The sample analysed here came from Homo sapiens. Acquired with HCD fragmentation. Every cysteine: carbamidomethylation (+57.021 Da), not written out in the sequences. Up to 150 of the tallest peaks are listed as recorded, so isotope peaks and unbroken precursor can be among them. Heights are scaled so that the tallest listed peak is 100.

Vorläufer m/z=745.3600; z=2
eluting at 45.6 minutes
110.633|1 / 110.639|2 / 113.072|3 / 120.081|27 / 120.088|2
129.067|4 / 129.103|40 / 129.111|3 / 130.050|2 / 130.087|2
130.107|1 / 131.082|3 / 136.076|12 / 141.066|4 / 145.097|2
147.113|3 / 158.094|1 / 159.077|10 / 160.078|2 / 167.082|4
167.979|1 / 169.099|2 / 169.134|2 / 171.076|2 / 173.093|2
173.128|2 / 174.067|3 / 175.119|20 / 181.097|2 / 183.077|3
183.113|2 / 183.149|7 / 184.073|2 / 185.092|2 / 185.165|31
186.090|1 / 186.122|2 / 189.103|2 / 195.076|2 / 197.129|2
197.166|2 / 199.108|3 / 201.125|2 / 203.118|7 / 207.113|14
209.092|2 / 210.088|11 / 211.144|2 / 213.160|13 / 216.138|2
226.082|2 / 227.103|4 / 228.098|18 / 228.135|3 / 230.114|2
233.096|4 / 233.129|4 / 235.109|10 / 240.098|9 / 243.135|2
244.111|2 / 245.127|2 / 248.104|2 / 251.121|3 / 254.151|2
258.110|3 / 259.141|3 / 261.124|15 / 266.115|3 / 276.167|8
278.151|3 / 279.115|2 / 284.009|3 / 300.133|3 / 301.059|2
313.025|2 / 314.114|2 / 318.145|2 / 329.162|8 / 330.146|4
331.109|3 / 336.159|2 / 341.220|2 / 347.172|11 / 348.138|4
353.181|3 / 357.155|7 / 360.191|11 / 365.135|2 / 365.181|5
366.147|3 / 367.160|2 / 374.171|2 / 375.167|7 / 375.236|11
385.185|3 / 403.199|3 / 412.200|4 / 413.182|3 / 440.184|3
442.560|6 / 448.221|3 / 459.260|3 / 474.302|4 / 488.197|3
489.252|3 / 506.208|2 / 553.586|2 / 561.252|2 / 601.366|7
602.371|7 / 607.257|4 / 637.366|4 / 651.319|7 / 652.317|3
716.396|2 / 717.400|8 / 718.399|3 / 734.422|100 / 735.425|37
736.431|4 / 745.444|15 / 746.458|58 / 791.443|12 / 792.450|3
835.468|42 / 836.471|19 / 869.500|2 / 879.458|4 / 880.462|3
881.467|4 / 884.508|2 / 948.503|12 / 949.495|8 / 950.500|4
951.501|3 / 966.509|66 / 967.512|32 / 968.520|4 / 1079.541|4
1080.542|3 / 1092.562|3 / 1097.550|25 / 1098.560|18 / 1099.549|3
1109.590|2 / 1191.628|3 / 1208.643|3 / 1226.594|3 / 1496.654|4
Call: GTSFMMTPYVVTR [0.90]
Formula: C66H104N16O19S2; Theoretical neutral mass: 1488.7105 Da; Mass error: -3.4 ppm; Intensity explained: 56%; Bonds covered: 10 of 12; Measured neutral mass: 1488.705 Da; Order taken from the database: G1-T2, S3-F4
Ion assignments:
immonium F: 120.081
a2: 131.082
immonium Y: 136.076
b2-H2O: 141.066
y1-NH3: 158.094
b2: 159.077
int VT-CO: 173.128
y1: 175.119
int TP-H2O: 181.097
int VT-H2O: 183.113
int TP: 199.108
int VT: 201.125
int SF-CO: 207.113
b3-H2O: 228.098
int MT: 233.096
int PY-CO: 233.129
int SF: 235.109
int FM-CO: 251.121
y2-NH3: 259.141
int PY: 261.124
y2: 276.167
int FM: 279.115
int MTP: 330.146
int SFM-H2O: 348.138
int PYV: 360.191
int SFM: 366.147
b4-H2O: 375.167
y3: 375.236
int PYVV: 459.260
y4: 474.302
b5-H2O: 506.208
y5: 637.366
y6-NH3: 717.400
y6-NH3 isotope: 718.399
y6: 734.422
y6 isotope: 735.425
y6 2nd isotope: 736.431
y7: 835.468
y7 isotope: 836.471
y8-H2O: 948.503
y8: 966.509
y8 isotope: 967.512
y8 2nd isotope: 968.520
y9-H2O: 1079.541
y9-H2O isotope: 1080.542
y9: 1097.550
y9 isotope: 1098.560